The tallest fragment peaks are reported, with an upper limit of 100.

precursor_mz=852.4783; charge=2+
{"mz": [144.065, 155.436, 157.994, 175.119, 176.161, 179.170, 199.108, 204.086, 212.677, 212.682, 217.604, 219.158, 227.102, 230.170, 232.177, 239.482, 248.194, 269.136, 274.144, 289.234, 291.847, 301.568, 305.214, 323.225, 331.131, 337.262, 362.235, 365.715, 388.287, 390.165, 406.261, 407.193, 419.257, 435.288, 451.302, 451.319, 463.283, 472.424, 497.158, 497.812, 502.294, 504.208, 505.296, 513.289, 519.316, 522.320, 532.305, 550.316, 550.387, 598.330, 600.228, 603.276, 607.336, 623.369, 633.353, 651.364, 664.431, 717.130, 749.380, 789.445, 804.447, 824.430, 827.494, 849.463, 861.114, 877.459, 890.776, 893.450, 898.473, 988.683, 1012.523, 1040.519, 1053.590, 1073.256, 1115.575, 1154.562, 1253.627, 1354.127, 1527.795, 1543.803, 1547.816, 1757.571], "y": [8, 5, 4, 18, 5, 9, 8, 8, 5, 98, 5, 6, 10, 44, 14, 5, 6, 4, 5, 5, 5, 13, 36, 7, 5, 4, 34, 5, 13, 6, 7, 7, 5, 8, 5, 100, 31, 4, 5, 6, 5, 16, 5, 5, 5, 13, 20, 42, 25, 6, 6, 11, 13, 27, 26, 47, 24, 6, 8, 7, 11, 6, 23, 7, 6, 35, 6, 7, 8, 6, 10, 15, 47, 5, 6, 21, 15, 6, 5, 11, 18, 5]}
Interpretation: [TMTpro]-GTSTPEYNVK[TMTpro]
How sure: 0.99
Could also be: none found
Calculated monoisotopic mass: 1702.9387 Da | Bonds covered: 8 of 9 | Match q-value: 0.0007 | Protein: Calpain-5 (Capn5, Q8R4C0) | Protein positions: 556-565 | Organism: Rattus norvegicus | Observed mass: 1702.942 Da
Marked peaks:
mz,ion
451.319,y1
550.387,y2
664.431,y3
827.494,y4
1053.590,y6
362.235,b1
463.283,b2
550.316,b3
651.364,b4
877.459,b6
1040.519,b7
1154.562,b8
1253.627,b9
532.305,b3-H2O
633.353,b4-H2O
435.288,a2
522.320,a3
623.369,a4
849.463,a6
1012.523,a7
199.108,int(TP)
227.102,int(PE)
390.165,int(PEY)
504.208,int(PEYN)
603.276,int(PEYNV)
305.214,whole tag

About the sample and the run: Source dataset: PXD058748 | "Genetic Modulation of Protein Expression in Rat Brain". The sample was sourced from Rattus norvegicus. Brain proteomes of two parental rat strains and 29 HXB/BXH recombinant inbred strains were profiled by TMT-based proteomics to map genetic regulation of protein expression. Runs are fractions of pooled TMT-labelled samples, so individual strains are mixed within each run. Recorded for this sample: material: whole brain. enzyme=trypsin. Spectra were acquired by HCD fragmentation; the instrument was Orbitrap Fusion.